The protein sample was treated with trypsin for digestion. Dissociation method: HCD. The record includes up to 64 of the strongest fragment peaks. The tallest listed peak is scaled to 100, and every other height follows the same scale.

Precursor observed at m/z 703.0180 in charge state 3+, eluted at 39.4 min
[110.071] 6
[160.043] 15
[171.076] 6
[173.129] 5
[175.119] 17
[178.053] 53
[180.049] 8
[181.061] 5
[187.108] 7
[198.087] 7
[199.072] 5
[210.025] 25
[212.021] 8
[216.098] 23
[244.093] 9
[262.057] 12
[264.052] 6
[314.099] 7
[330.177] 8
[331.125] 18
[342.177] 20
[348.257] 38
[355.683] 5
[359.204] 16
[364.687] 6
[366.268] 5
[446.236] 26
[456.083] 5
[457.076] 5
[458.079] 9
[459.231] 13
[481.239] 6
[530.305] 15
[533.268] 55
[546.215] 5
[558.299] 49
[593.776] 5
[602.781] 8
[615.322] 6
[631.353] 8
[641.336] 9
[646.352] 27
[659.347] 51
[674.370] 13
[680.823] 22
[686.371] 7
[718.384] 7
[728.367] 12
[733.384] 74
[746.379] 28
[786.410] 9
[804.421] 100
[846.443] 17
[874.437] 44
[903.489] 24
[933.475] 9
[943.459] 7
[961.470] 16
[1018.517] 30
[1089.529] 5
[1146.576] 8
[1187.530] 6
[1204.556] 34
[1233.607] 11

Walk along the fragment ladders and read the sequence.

Precursor m/z 703.0180 at 3+ works out to 2106.032 Da neutral mass.

Reading the y ions from the C-terminus, with water plus a proton (19.018) as the start:
y1 175.119: +156.101 = R
y3 359.204: +184.085 = maybe P + S; order not shown
y4 446.236: +87.032 = S
y5 533.268: +87.032 = S
y6 646.352: +113.084 = L/I
y7 733.384: +87.032 = S
y8 804.421: +71.037 = A
y9 903.489: +99.068 = V
y10 1018.517: +115.028 = D
y11 1146.576: +128.059 = Q
y12 1233.607: +87.031 = S
Taking the last y ion from MH+ leaves 873.43 = a gap of unknown composition

Reading from the N-terminal end, the b series starts at a proton (1.007):
b? 459.231: +458.224 = a gap of unknown composition
b? 558.299: +99.068 = V
b? 659.347: +101.048 = T
b? 746.379: +87.032 = S
b? 874.437: +128.058 = Q
b? 961.470: +87.033 = S
b? 1089.529: +128.059 = Q
b? 1204.556: +115.027 = D

Result: [458.224 Da]VTSQSQDVASLSS[184.085 Da]R, incomplete where a mass is shown. L = Leu or Ile.

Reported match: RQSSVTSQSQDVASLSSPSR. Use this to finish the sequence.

- RQSS: calculated 458.224, observed 458.224
- PS: calculated 184.085, observed 184.085
Total: 2106.030 Da calculated, 2106.032 Da from the precursor.

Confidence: confident, 99%
Peak assignments:
* 175.119 = y1
* 187.108 = internal SV
* 198.087 = internal QS-H2O
* 216.098 = internal QS
* 244.093 = internal QD
* 330.177 = b6^2+
* 331.125 = internal SQD
* 342.177 = y3-NH3
* 359.204 = y3
* 364.687 = b7-H2O^2+
* 446.236 = y4
* 459.231 = b4
* 481.239 = b9^2+
* 530.305 = a5
* 533.268 = y5
* 558.299 = b5
* 593.776 = b11-H2O^2+
* 602.781 = b11^2+
* 631.353 = a6
* 641.336 = b6-H2O
* 646.352 = y6
* 659.347 = b6
* 718.384 = a7
* 728.367 = b7-H2O
* 733.384 = y7
* 746.379 = b7
* 786.410 = y8-H2O
* 804.421 = y8
* 846.443 = a8
* 874.437 = b8
* 903.489 = y9
* 933.475 = a9
* 943.459 = b9-H2O
* 961.470 = b9
* 1018.517 = y10
* 1089.529 = b10
* 1146.576 = y11
* 1187.530 = b11-NH3
* 1204.556 = b11
* 1233.607 = y12